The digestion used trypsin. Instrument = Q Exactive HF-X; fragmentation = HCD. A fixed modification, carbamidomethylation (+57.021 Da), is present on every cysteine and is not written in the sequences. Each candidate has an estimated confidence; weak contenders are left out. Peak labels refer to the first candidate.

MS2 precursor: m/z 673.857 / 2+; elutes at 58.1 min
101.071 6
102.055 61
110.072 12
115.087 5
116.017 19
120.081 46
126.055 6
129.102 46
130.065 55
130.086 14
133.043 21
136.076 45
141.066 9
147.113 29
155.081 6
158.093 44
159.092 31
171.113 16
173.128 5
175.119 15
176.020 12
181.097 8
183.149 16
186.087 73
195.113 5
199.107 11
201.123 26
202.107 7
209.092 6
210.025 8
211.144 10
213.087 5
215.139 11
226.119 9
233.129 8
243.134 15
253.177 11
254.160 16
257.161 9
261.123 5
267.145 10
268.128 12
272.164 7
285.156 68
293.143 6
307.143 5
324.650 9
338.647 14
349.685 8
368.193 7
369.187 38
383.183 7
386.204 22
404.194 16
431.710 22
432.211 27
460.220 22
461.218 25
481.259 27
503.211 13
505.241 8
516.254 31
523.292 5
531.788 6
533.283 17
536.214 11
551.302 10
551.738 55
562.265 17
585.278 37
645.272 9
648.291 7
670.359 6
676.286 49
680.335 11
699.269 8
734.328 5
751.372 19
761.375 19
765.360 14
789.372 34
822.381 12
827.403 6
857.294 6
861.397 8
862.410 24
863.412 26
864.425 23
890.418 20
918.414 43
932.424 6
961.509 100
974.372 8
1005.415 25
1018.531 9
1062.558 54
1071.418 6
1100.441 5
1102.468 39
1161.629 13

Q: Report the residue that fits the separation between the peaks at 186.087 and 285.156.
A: Taking the difference yields 99.069, in agreement with valine (V), residue mass 99.068.

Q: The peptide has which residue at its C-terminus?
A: The residue is arginine (R).

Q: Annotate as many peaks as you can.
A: [(175.119, "y1"), (680.335, "y5"), (751.372, "y6"), (961.509, "y8"), (481.259, "y8++"), (1062.558, "y9"), (531.788, "y9++"), (1161.629, "y10"), (186.087, "b2"), (285.156, "b3"), (386.204, "b4"), (533.283, "y4-H2O"), (267.145, "b3-H2O"), (268.128, "b3-NH3"), (368.193, "b4-H2O"), (158.093, "a2"), (257.161, "a3"), (101.071, "imm Q"), (102.055, "imm E"), (120.081, "imm F")]

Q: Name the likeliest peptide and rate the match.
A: NAVTPLAEFQTR
Reliability: 99%
Close rivals: none close

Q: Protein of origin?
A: Glutaredoxin 2 (Esi_0256_0009, D7FTR2), residues 130 to 141.

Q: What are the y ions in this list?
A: y1, y5, y6, y8, y9 and y10.